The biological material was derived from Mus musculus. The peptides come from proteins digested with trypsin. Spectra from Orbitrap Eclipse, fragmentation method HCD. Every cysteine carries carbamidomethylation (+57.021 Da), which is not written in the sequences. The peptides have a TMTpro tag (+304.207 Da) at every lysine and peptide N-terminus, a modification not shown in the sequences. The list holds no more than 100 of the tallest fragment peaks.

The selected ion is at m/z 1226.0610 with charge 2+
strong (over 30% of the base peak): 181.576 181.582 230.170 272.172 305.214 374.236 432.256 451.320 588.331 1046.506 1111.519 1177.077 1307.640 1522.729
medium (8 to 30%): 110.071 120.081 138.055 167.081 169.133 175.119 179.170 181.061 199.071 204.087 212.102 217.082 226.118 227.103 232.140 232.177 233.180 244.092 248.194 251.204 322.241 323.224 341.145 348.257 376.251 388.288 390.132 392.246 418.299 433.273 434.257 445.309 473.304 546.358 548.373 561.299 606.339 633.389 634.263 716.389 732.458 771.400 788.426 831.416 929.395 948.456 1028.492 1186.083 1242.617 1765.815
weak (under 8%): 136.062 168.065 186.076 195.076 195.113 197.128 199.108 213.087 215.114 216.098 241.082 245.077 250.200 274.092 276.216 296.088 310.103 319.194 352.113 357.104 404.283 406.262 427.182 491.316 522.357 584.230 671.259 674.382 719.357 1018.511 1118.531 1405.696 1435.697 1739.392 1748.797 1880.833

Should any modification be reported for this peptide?
Yes, the following: phosphorylation on S1.

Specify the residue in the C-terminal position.
Arginine (R).

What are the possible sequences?
- S(ph)VDQDSQPVYCNLESLGR - 99%

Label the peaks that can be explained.
175.119 y1, 215.114 y2-NH3, 232.140 y2, 305.214 tag ion, 432.256 y4, 473.304 b2-H3PO4, 561.299 y5, 588.331 b3-H3PO4, 634.263 int PVYCN, 674.382 y6, 716.389 b4-H3PO4, 771.400 y7-NH3, 788.426 y7, 831.416 b5-H3PO4, 929.395 b5, 948.456 y8, 1046.506 b7-H3PO4, 1111.519 y9, 1177.077 precursor-H3PO4++, 1242.617 b9-H3PO4, 1307.640 y11, 1405.696 b10-H3PO4, 1435.697 y12, 1522.729 y13, 1748.797 y15-NH3, 1765.815 y15, 1880.833 y16